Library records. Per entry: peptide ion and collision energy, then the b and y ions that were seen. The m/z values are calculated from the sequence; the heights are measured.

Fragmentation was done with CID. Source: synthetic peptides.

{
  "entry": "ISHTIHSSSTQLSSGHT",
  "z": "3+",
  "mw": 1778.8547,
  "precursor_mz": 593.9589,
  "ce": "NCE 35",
  "moz": [201.123, 257.124, 314.146, 338.182, 345.190, 365.180, 388.706, 401.178, 415.704, 432.222, 439.230, 459.220, 475.738, 488.210, 502.736, 526.262, 546.252, 552.314, 601.294, 614.781, 646.833, 671.323, 689.373, 690.349, 721.847, 729.353, 733.865, 762.376, 790.377, 830.400, 830.906, 833.893, 863.437, 917.432, 950.469, 1004.464, 1091.496],
  "h": [7, 3, 7, 10, 20, 7, 13, 20, 7, 30, 7, 7, 20, 90, 7, 27, 17, 7, 40, 13, 100, 20, 17, 33, 40, 27, 3, 10, 53, 20, 23, 33, 7, 13, 7, 10, 10],
  "ann": ["b2", "y2", "y3", "b3", "b6++", "y7++", "b7++", "y4", "y8++", "b8++", "b4", "y9++", "b9++", "y5", "y10++", "b10++", "y11++", "b5", "y6", "y12++", "b12++", "y13++", "b6", "b13++", "y14++", "y7", "b14++", "b15++", "y15++", "y8", "b16++", "y16++", "b8", "y9", "b9", "y10", "y11"]
}

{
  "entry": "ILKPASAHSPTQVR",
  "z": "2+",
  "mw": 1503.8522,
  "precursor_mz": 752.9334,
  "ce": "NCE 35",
  "moz": [341.218, 355.270, 452.323, 491.757, 523.360, 527.275, 575.802, 600.346, 610.392, 639.849, 665.878, 681.429, 687.378, 696.391, 818.488, 824.437, 895.474, 905.520, 982.506, 1053.544, 1150.596, 1278.691, 1330.748],
  "h": [2, 1, 2, 2, 2, 3, 55, 13, 3, 51, 1, 6, 19, 6, 9, 18, 8, 7, 8, 4, 100, 2, 4],
  "ann": ["b7++", "b3", "b4", "y9++", "b5", "y10++", "y11++", "y5", "b6", "y12++", "b13++", "b7", "y6", "y13++", "b8", "y7", "y8", "b9", "y9", "y10", "y11", "y12", "b13"]
}

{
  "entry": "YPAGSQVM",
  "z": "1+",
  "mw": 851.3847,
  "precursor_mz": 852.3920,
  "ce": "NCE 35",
  "moz": [261.123, 332.160, 377.185, 389.182, 464.217, 476.214, 521.239, 592.276, 604.273, 689.329, 703.341],
  "h": [2, 5, 2, 5, 2, 8, 3, 10, 47, 26, 100],
  "ann": ["b2", "b3", "y3", "b4", "y4", "b5", "y5", "y6", "b6", "y7", "b7"]
}

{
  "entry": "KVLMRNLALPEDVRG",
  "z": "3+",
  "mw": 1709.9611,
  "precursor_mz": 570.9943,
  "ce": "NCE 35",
  "moz": [228.171, 288.143, 331.209, 336.669, 371.723, 393.211, 428.265, 428.730, 446.236, 463.784, 485.272, 520.326, 542.293, 575.278, 620.344, 628.396, 633.374, 672.331, 685.864, 690.887, 742.439, 785.415, 791.940, 855.523, 856.452, 926.560, 1039.645],
  "h": [2, 7, 64, 42, 1, 9, 5, 2, 8, 12, 3, 88, 5, 2, 2, 6, 3, 87, 9, 100, 28, 14, 78, 3, 5, 7, 18],
  "ann": ["b2", "y5++", "y3", "y6++", "b6++", "y7++", "b7++", "y8++", "y4", "b8++", "y9++", "b9++", "y10++", "y5", "y11++", "b5", "b11++", "y6", "y12++", "b12++", "b6", "y7", "y14++", "b7", "y8", "b8", "b9"]
}

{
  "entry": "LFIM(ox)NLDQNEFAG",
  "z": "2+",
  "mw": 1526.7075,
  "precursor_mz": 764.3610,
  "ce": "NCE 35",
  "moz": [261.160, 294.145, 374.244, 521.279, 537.230, 635.322, 665.289, 748.406, 780.316, 863.433, 893.400, 991.492, 1105.535, 1154.478, 1234.577, 1381.646],
  "h": [12, 27, 10, 20, 15, 32, 15, 100, 34, 20, 10, 15, 10, 17, 46, 5],
  "ann": ["b2", "y3", "b3", "b4", "y5", "b5", "y6", "b6", "y7", "b7", "y8", "b8", "b9", "y10", "b10", "b11"]
}

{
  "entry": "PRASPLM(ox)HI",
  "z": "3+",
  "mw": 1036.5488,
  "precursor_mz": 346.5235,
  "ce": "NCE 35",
  "moz": [132.102, 206.619, 254.161, 255.145, 269.161, 311.687, 313.670, 325.198, 357.186, 385.205, 392.705, 412.230, 416.196, 453.734, 470.755, 509.283, 529.280, 622.367, 626.333, 769.403],
  "h": [6, 25, 7, 76, 6, 34, 73, 76, 2, 5, 1, 59, 100, 47, 3, 2, 27, 2, 14, 2],
  "ann": ["y1", "b4++", "b2", "b5++", "y2", "b6++", "y5++", "b3", "y6++", "b7++", "y7++", "b4", "y3", "b8++", "y8++", "b5", "y4", "b6", "y5", "b7"]
}

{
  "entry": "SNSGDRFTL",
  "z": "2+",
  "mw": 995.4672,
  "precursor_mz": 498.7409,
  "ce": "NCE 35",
  "moz": [202.082, 233.150, 289.114, 309.136, 380.218, 382.670, 398.203, 433.194, 455.225, 461.163, 536.319, 617.264, 651.346, 708.367, 764.332, 795.400, 865.380],
  "h": [40, 25, 14, 1, 13, 3, 21, 75, 15, 10, 9, 11, 9, 41, 34, 100, 37],
  "ann": ["b2", "y2", "b3", "b6++", "y3", "b7++", "y7++", "b8++", "y8++", "b5", "y4", "b6", "y5", "y6", "b7", "y7", "b8"]
}